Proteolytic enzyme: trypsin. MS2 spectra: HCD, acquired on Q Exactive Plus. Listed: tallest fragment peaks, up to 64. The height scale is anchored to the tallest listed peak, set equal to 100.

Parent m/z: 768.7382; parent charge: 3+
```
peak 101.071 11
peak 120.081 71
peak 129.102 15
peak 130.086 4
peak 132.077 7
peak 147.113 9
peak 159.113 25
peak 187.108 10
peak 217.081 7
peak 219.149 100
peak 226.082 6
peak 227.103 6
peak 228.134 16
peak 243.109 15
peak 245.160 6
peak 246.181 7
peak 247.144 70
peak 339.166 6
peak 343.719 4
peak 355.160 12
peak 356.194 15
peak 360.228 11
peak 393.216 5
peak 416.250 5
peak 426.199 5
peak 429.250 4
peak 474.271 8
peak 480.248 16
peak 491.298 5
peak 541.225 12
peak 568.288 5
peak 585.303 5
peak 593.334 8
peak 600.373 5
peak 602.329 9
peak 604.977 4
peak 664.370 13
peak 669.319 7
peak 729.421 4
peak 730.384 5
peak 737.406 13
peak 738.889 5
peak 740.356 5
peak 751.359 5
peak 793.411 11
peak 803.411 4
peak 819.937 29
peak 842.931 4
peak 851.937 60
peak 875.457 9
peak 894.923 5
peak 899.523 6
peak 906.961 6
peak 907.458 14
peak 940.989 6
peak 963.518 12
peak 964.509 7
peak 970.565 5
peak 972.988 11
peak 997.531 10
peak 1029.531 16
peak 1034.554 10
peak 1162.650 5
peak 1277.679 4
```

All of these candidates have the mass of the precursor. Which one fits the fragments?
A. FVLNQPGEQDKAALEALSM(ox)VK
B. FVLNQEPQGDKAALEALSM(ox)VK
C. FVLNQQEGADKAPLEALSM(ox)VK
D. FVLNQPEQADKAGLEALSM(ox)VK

Choose D, FVLNQPEQADKAGLEALSM(ox)VK. Matches (b and y ions) = 15 for A, 15 for B, 15 for C and 20 for D.

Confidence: 0.99
What each peak is:
219.149  a2
120.081  imm(F)
247.144  b2
851.937  y16^2+
819.937  y16-64^2+
228.134  int(LN)
1029.531  y19^2+
480.248  y4
356.194  int(LNQ)
129.102  y1-18
243.109  int(NQ)
907.458  y17-17^2+
664.370  y6
355.160  int(QPE)
963.518  y9
541.225  int(PEQAD)
360.228  b3
972.988  y18^2+
101.071  imm(Q)
793.411  y7
1034.554  y10
997.531  y19-64^2+
147.113  y1
602.329  b5
474.271  b4
593.334  y5
246.181  y2
669.319  int(PEQADK)
899.523  y9-64
227.103  int(PE)
940.989  y18-64^2+
906.961  y17-18^2+
416.250  y4-64
393.216  y3
600.373  y6-64
738.889  y14^2+
1162.650  y11
426.199  int(PEQA)
585.303  b5-17
130.086  y1-17
803.411  y15^2+
1277.679  y12
842.931  y16-18^2+